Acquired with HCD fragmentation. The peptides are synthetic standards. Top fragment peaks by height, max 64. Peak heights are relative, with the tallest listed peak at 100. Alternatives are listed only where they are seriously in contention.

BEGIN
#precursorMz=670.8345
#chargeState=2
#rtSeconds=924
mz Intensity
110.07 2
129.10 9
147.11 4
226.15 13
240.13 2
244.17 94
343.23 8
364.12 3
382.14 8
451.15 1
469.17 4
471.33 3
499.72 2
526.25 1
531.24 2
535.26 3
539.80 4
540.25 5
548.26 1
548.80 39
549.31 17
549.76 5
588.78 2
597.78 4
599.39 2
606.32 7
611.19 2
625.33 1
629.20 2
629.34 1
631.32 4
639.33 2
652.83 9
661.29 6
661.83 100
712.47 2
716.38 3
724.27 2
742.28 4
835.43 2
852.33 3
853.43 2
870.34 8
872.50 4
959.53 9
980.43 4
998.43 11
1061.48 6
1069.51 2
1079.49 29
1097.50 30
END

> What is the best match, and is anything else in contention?
  EDHSC(cam)LQKVPK (confidence 99%)

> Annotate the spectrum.
| m/z | ion |
|---|---|
| 147.11 | y1+ |
| 244.17 | y2+ |
| 343.23 | y3+ |
| 471.33 | y4+ |
| 599.39 | y5+ |
| 712.47 | y6+ |
| 872.50 | y7+ |
| 959.53 | y8+ |
| 548.80 | y9++ |
| 606.32 | y10++ |
| 382.14 | b3+ |
| 469.17 | b4+ |
| 629.20 | b5+ |
| 742.28 | b6+ |
| 870.34 | b7+ |
| 998.43 | b8+ |
| 499.72 | b8++ |
| 1097.50 | b9+ |
| 597.78 | b10++ |
| 129.10 | y1-H2O+ |
| 226.15 | y2-H2O+ |
| 539.80 | y9-H2O++ |
| 364.12 | b3-H2O+ |
| 451.15 | b4-H2O+ |
| 611.19 | b5-H2O+ |
| 724.27 | b6-H2O+ |
| 852.33 | b7-H2O+ |
| 980.43 | b8-H2O+ |
| 1079.49 | b9-H2O+ |
| 540.25 | b9-H2O++ |
| 588.78 | b10-H2O++ |
| 1069.51 | a9+ |
| 661.83 | prec-H2O++ |
| 110.07 | immonium H |